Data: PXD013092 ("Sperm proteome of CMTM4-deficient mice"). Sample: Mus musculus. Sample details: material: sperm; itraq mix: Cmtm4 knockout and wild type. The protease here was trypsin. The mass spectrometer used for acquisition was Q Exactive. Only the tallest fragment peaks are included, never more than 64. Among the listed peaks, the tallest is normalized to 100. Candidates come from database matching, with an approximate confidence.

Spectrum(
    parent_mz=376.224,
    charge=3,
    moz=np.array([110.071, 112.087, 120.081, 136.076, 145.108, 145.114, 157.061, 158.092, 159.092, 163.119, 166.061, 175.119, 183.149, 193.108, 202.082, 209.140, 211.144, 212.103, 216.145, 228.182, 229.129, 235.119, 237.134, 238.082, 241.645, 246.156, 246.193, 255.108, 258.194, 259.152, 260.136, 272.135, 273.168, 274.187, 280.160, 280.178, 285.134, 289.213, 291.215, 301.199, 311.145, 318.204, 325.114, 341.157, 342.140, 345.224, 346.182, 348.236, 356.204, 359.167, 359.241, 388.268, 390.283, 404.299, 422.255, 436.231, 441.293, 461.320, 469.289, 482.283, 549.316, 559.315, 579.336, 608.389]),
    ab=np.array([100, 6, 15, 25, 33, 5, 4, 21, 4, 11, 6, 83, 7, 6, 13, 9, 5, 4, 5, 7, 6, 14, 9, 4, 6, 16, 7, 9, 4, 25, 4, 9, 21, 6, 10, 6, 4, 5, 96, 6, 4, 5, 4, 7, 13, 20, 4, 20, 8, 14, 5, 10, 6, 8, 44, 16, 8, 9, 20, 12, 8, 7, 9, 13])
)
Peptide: [iTRAQ4plex]-NPLVHMK[iTRAQ4plex]
Assignment confidence: 90%
PTMs: an iTRAQ 4-plex tag on the N-terminus and an iTRAQ 4-plex tag on K7
Formula: C45[13C]6H87N13[15N]2O11S
Monoisotopic mass: 1125.6572 Da
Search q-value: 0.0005
Species: Mus musculus
Precursor neutral mass: 1125.650 Da
Ion assignments:
110.071,H immonium
145.108,tag ion
259.152,b1
274.187,y1-NH3
280.160,y3²⁺
291.215,y1
356.204,b2
422.255,y2
441.293,a3
469.289,b3
559.315,y3